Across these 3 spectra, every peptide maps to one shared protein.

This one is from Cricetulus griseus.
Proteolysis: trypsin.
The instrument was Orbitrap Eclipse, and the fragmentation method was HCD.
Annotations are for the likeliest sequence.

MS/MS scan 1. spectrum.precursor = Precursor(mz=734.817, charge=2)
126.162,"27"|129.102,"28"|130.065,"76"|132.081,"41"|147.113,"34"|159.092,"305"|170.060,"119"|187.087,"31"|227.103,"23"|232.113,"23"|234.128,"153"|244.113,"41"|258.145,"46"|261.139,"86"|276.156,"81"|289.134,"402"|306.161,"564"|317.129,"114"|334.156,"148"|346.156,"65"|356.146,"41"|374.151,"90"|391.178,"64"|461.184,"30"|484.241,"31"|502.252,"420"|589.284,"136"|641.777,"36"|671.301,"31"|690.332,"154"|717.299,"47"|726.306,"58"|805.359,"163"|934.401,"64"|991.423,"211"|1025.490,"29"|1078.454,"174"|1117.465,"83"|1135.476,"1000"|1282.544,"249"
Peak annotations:
ion	m/z
y_1	147.113
y_2	276.156
y_4	502.252
y_5	589.284
y_6	690.332
y_7	805.359
y_8	934.401
y_9	991.423
y_10	1078.454
y_11	1135.476
y_12	1282.544
y_12++	641.777
b_2	334.156
b_3	391.178
y_1-H2O	129.102
y_2-H2O	258.145
y_4-H2O	484.241
y_11-H2O	1117.465
a_2	306.161
parent-NH3++	726.306
internal-PE	227.103
internal-PEE	356.146
imm(W)	159.092
Assignment: WFGSGEDTSPEEK [99%]

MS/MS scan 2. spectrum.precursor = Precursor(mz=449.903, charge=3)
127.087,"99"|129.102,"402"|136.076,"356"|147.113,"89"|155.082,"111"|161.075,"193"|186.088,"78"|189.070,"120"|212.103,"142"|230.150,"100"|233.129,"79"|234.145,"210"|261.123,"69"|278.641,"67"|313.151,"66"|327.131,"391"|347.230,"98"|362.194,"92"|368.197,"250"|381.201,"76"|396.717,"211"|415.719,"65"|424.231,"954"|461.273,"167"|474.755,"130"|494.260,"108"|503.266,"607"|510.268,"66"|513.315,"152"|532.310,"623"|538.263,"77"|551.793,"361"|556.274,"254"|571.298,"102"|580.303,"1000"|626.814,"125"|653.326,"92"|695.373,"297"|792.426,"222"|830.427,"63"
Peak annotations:
ion	m/z
y_1	147.113
y_2	234.145
y_3	347.230
y_4	461.273
y_5	532.310
y_6	695.373
y_7	792.426
y_7++	396.717
b_2	230.150
b_5	556.274
b_5++	278.641
b_6	653.326
y_1-H2O	129.102
b_5-H2O	538.263
internal-PND	327.131
imm(Y)	136.076
Assignment: TKPNDPYANLSK [99%]

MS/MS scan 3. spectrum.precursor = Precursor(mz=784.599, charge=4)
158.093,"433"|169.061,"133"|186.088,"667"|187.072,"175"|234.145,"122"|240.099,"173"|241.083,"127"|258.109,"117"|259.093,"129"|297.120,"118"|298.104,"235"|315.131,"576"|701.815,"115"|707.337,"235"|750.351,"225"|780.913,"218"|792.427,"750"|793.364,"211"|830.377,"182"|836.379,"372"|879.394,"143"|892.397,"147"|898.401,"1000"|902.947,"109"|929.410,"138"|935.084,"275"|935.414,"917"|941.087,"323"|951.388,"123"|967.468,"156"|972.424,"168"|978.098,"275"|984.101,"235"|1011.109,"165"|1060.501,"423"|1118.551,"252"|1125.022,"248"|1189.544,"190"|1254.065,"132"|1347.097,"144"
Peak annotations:
ion	m/z
y_2	234.145
y_7	792.427
y_10	1118.551
y_14++	780.913
y_16++	902.947
y_17++	967.468
y_19++	1060.501
y_19+++	707.337
y_20++	1125.022
y_20+++	750.351
y_21++	1189.544
y_21+++	793.364
y_22++	1254.065
y_22+++	836.379
y_23+++	879.394
y_24++	1347.097
y_24+++	898.401
y_25+++	941.087
y_26+++	984.101
b_2	186.088
b_3	315.131
b_2-NH3	169.061
b_3-H2O	297.120
b_3-NH3	298.104
a_2	158.093
internal-GE	187.072
internal-EQ-H2O	240.099
internal-EE-H2O	241.083
internal-EQ	258.109
internal-EE	259.093
Assignment: NAEQGEEEEGEEEDGRTKPNDPYANLSK [99%]

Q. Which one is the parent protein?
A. ATP-binding cassette sub-family F member 1 (Abcf1, A0A9J7J6T0).

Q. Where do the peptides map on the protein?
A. WFGSGEDTSPEEK (14-26), NAEQGEEEEGEEEDGRTKPNDPYANLSK (226-253), TKPNDPYANLSK (242-253).

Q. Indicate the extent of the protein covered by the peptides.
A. Coverage by residue: 41 of 843 (5%).